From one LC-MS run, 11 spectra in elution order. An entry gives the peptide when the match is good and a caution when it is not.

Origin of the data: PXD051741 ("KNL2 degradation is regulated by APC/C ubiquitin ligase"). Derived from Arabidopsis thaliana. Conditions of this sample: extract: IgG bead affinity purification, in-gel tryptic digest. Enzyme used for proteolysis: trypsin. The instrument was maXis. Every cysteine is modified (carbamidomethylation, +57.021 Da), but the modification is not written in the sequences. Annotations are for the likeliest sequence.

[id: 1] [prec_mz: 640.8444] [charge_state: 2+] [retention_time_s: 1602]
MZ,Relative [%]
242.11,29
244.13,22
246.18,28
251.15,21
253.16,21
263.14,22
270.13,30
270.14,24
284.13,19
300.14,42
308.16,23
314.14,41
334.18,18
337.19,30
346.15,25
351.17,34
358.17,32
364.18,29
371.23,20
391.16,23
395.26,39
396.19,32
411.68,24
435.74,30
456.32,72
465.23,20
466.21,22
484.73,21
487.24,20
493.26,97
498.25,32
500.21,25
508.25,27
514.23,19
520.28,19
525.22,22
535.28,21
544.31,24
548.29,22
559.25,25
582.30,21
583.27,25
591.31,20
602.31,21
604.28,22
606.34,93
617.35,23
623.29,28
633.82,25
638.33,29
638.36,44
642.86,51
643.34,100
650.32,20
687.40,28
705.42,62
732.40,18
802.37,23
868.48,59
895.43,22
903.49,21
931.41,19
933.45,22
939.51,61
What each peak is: 493.26 y5; 606.34 y6; 705.42 y7; 868.48 y8; 939.51 y9; 591.31 y11++; 687.40 y7-H2O; 396.19 b4-NH3; 559.25 b5-NH3; 314.14 int. NQA; 334.18 int. AYV; 371.23 int. VIGT
What it could be:
- VNQAYVIGTSTK | 0.90
Molecular formula: C56H93N15O19 | Precursor mass error: -2.3 ppm

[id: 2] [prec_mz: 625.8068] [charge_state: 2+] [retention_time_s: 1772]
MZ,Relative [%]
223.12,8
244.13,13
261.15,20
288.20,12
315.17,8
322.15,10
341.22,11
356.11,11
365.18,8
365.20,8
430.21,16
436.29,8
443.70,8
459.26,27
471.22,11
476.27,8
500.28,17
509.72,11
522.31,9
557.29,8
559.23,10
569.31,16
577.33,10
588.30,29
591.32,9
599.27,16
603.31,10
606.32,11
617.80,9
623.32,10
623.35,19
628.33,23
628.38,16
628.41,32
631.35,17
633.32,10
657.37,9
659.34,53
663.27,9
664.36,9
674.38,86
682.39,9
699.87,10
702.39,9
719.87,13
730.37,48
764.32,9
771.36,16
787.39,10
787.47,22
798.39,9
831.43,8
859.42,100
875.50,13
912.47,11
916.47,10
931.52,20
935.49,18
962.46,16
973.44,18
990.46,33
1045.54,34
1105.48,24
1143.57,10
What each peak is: no ion series assigned
What it could be: unknown

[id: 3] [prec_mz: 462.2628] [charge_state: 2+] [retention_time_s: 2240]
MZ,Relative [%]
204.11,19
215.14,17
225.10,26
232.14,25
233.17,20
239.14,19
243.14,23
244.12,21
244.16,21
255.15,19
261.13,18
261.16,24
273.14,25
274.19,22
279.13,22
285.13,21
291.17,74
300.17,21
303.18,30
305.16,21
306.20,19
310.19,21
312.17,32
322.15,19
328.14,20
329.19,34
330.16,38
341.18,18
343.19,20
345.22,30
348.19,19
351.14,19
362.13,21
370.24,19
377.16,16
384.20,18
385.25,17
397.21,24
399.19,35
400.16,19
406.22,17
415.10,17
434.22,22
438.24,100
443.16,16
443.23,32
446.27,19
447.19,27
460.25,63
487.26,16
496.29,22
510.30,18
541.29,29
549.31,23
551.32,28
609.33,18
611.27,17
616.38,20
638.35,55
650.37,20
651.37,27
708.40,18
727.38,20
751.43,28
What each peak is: 291.17 y3; 438.24 y4; 551.32 y5; 638.35 y6; 751.43 y7
What it could be:
- TAISIFSGK | 0.90
Molecular formula: C42H70N10O13 | Precursor mass error: -1.4 ppm

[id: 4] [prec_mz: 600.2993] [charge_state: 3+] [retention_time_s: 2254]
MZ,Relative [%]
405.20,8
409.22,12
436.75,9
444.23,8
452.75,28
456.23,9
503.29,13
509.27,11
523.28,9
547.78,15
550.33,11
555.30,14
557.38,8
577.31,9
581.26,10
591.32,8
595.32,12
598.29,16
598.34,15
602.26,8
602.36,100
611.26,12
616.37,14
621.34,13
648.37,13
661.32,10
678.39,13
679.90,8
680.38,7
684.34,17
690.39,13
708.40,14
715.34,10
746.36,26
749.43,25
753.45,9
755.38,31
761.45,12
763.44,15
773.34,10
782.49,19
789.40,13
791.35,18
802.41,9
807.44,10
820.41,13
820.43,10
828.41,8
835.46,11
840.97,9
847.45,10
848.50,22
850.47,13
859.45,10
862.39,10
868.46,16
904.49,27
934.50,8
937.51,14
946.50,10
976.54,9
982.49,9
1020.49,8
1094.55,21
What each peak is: 503.29 y4; 616.37 y5; 763.44 y6; 850.47 y7; 937.51 y8; 555.30 y10++; 791.35 b7; 862.39 b8; 773.34 b7-H2O
What it could be:
- TREESSTASSFLQSIR | 0.90
Molecular formula: C74H123N23O29 | Precursor mass error: -5.3 ppm

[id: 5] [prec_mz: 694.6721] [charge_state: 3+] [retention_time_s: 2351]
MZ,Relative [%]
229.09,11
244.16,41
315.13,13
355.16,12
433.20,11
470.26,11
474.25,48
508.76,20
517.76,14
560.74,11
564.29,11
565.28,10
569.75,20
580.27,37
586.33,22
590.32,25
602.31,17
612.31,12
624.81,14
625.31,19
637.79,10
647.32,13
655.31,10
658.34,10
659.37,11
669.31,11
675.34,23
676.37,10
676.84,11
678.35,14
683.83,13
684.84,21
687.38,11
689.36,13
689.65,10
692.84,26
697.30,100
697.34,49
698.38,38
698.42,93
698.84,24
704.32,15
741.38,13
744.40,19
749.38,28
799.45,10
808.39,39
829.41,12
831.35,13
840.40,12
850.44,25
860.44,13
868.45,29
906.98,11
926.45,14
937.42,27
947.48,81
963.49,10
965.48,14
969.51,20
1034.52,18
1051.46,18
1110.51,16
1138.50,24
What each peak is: no ion series assigned
What it could be: unidentified

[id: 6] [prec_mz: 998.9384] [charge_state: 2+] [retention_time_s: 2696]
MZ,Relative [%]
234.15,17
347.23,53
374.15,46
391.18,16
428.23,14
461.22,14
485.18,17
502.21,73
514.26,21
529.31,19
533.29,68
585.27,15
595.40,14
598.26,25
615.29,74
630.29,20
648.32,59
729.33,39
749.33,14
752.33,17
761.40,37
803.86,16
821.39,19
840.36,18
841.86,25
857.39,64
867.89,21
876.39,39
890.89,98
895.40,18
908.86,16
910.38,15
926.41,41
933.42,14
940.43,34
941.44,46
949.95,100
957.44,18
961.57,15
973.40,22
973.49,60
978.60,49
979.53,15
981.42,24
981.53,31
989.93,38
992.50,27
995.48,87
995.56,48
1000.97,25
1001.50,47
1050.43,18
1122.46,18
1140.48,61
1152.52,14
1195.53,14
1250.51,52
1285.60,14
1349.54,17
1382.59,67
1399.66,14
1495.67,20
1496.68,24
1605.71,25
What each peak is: no ion series assigned
What it could be: unknown

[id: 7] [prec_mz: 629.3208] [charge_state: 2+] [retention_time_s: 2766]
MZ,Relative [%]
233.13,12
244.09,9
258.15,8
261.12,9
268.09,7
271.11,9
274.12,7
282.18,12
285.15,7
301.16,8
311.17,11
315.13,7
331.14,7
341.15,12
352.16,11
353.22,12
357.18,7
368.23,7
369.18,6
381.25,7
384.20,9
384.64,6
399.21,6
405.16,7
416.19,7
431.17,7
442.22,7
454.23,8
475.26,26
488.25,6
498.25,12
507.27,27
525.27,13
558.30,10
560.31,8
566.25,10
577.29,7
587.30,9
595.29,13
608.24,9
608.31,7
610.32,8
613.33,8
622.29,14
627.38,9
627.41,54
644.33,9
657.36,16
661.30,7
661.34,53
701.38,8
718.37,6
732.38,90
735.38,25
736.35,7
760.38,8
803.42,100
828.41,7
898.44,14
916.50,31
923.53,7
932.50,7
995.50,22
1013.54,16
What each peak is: 507.27 y4; 622.29 y5; 735.38 y6; 995.50 y8; 498.25 y8++; 898.44 b7
What it could be:
- VYPYIDFQGR | 0.80
Probably co-isolated: AGDPLAAWSAAAR/2 at m/z 628.82, with 244.09 b3; 341.15 b4; 454.23 b5; 475.26 y5; 525.27 b6; 661.34 y6; 732.38 y7; 803.42 y8

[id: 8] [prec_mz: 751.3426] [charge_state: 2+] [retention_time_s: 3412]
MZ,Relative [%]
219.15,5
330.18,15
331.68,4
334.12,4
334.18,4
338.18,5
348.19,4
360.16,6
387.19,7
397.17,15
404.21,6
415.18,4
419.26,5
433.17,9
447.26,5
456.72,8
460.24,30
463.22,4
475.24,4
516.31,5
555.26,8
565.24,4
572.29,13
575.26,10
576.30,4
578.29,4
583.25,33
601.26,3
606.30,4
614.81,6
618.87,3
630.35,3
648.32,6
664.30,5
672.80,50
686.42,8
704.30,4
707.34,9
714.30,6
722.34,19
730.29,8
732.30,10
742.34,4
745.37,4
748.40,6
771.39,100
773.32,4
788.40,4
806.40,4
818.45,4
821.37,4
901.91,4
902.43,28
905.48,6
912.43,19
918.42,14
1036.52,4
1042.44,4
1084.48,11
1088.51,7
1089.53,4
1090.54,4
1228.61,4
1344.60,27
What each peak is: no ion series assigned
What it could be: no peptide assigned
Seems to contain ions of: LSFVEMVVPYGDPNEPHYR/3 at m/z 750.36, with 338.18 y2; 348.19 b3; 447.26 b4; 475.24 y3; 572.29 y4; 576.30 b5; 707.34 b6; 905.48 b8; 912.43 y7; 1084.48 y9; 1344.60 y11

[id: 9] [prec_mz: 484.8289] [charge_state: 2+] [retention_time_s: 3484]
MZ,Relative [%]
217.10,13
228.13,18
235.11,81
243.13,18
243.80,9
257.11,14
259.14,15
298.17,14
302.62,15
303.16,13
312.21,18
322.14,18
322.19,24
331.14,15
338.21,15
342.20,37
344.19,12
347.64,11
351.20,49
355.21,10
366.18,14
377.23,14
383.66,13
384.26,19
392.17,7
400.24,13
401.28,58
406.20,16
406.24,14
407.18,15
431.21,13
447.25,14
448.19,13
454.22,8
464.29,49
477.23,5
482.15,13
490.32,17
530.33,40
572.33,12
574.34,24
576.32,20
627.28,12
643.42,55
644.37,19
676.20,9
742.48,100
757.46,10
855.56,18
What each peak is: 401.28 y3; 530.33 y4; 643.42 y5; 742.48 y6; 855.56 y7; 384.26 y3-NH3; 342.20 int. VLE
What it could be:
- ILVLEILR | 0.90
Molecular formula: C46H85N11O11 | Precursor mass error: +0.3 ppm

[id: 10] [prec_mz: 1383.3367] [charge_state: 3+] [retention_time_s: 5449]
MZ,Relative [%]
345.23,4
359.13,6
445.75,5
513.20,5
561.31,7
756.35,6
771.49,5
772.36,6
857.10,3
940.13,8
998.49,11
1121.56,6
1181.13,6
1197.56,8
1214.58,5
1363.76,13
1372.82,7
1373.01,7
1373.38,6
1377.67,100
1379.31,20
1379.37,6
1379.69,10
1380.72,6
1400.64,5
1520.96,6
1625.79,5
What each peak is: no ion series assigned
What it could be: not identified

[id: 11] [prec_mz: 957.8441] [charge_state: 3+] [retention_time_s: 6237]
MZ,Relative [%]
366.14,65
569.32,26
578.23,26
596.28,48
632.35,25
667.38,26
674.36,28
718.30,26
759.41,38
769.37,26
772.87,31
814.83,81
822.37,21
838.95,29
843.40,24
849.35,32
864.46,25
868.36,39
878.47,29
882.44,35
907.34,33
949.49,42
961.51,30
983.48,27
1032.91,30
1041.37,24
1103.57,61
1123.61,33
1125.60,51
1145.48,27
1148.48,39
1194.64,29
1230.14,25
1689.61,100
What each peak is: no ion series assigned
What it could be: unassigned